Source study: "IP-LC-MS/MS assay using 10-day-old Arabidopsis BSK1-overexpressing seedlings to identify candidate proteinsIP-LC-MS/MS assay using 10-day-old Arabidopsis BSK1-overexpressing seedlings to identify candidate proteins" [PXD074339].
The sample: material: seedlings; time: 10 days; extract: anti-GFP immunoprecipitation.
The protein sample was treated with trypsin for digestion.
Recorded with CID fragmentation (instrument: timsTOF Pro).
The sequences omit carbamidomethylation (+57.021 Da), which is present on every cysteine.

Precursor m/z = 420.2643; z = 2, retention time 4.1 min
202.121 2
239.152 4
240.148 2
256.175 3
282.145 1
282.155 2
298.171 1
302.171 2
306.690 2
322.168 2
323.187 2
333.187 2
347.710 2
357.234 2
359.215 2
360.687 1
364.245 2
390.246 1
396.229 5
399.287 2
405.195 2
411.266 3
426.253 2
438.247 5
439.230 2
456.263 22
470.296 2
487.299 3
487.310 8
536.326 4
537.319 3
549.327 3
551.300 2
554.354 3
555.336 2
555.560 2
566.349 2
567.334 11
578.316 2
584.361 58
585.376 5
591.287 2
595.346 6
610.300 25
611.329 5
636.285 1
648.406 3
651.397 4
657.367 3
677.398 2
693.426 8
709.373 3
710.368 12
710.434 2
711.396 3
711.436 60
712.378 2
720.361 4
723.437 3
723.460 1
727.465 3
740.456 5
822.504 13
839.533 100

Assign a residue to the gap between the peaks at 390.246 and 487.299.
The match is proline (P): gap 97.053, residue mass 97.053.

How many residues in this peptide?
The peptide is 7 residues long.

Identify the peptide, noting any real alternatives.
* VRPPSRK - confident, 99%

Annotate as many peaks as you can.
b_2-NH3: 239.152
b_2: 256.175
int. PPS: 282.145
y_3: 390.246
precursor-H2O++: 411.266
int. RPPS: 438.247
y_4: 487.299
b_5: 537.319
y_5-H2O: 566.349
y_5-NH3: 567.334
y_5: 584.361
b_6: 693.426
y_6-NH3: 723.437
y_6: 740.456